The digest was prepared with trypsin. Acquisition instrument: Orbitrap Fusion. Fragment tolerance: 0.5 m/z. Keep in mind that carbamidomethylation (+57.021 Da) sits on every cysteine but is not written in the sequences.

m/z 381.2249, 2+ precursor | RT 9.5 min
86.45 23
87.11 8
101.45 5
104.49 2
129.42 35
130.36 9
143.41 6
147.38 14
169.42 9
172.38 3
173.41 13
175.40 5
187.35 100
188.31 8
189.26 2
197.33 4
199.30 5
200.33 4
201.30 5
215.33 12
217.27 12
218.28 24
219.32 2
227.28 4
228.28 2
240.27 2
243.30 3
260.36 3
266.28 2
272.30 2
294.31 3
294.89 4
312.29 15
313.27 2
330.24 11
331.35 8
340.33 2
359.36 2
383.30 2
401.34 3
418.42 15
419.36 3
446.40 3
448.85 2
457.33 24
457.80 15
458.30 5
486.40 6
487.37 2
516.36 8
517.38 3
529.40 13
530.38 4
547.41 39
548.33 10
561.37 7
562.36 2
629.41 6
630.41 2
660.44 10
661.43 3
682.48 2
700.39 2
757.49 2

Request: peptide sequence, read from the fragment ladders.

Precursor: m/z 381.2249; charge: 2+; neutral mass: 760.435 Da.

y ladder, read from the C-terminal end, beginning with water plus a proton (19.018):
y1 147.38: +128.36 = K/Q
y2 218.28: +70.90 = A
y3 331.35: +113.07 = L/I
y4 418.42: +87.07 = S
y5 547.41: +128.99 = E
y6 660.44: +113.03 = L/I
Subtract the last y ion from the whole peptide (MH+): 101.00 = T

The spectrum is assigned to TLESLAK, calculated mass 760.433 Da. The mass differences alone cannot distinguish L from I or K from Q.

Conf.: high
Not ruled out: TLESIAK, very low
Fragment annotation (first sequence):
m/z 147.38: y1
m/z 187.35: a2
m/z 197.33: b2-H2O
m/z 215.33: b2
m/z 218.28: y2
m/z 331.35: y3
m/z 401.34: y4-NH3
m/z 418.42: y4
m/z 419.36: y4 13C
m/z 529.40: y5-H2O
m/z 547.41: y5
m/z 548.33: y5 13C
m/z 660.44: y6
m/z 661.43: y6 13C